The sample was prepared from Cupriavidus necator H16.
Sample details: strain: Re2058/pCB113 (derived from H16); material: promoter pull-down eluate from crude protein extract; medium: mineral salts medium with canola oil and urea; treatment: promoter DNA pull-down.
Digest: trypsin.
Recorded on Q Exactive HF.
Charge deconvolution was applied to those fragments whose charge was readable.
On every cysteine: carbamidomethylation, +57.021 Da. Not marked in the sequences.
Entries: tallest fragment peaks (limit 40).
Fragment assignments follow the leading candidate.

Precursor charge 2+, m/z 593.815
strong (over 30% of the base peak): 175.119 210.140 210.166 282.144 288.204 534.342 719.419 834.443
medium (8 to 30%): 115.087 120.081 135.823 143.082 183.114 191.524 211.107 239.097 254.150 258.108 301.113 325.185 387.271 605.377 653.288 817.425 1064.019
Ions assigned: [(115.09, "int(AA-CO)"), (120.08, "Imm-F"), (143.08, "int(AA)"), (175.12, "y1+"), (183.11, "a2+"), (211.11, "b2+"), (254.15, "a3+"), (258.11, "int(AAD)"), (282.14, "b3+"), (288.20, "y2+"), (301.11, "int(ADN)"), (387.27, "y3+"), (534.34, "y4+"), (605.38, "y5+"), (653.29, "b7+"), (719.42, "y6+"), (817.43, "y7-NH3+"), (834.44, "y7+")]
Candidates, best first:
#1 [-17.0265]-QVAADNAFVLR, 99%
Mods: cyclisation to pyroglutamate on the N-terminus | Theoretical neutral mass: 1185.6142 Da | Bonds covered: 9 of 10 | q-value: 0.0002 | Protein: Ferric uptake regulation protein (fur, Q0K502) | Protein positions: 122-132 | Organism: Cupriavidus necator | Order taken from the database: Q1-V2